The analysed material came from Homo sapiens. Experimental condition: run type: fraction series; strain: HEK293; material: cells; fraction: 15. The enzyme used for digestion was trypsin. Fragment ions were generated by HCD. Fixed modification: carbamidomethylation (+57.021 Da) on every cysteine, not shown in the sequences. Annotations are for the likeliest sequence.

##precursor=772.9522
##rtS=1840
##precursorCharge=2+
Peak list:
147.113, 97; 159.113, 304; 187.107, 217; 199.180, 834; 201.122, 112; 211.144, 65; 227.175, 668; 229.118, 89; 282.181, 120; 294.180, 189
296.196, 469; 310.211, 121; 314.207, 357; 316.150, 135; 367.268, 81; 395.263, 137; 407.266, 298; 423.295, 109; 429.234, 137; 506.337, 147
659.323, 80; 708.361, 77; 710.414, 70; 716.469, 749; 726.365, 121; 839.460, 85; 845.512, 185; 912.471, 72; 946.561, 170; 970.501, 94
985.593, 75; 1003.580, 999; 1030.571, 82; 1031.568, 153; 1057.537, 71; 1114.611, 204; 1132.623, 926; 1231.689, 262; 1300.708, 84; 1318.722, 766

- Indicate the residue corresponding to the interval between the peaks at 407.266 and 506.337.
  gap=99.071; residue=valine (V); residue mass=99.068

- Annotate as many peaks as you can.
  147.11 is y1 | 294.18 is y2 | 407.27 is y3 | 506.34 is y4 | 716.47 is y6 | 845.51 is y7 | 946.56 is y8 | 1003.58 is y9 | 1132.62 is y10 | 1231.69 is y11 | 1318.72 is y12 | 227.18 is b2 | 314.21 is b3 | 1114.61 is y10-H2O | 1300.71 is y12-H2O | 296.20 is b3-H2O | 395.26 is b4-H2O | 199.18 is a2 | 159.11 is SV-CO internal | 187.11 is SV internal | 201.12 is LS internal | 211.14 is PL internal | 229.12 is VQ[Deamidated] internal | 310.21 is PLV internal | 316.15 is SVQ[Deamidated] internal | 423.30 is PLVL internal | 429.23 is LSVQ[Deamidated] internal

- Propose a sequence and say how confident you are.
  ILSVQ[Deamidated]GTEPLVLFK (99%)

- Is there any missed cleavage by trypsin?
  It has none.

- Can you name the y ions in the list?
  y1, y2, y3, y4, y6, y7, y8, y9, y10, y11 and y12.

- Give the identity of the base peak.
  That peak, m/z 1003.580, is y9: the last 9 residues (GTEPLVLFK), charge 1+.

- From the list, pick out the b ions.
  b2 and b3.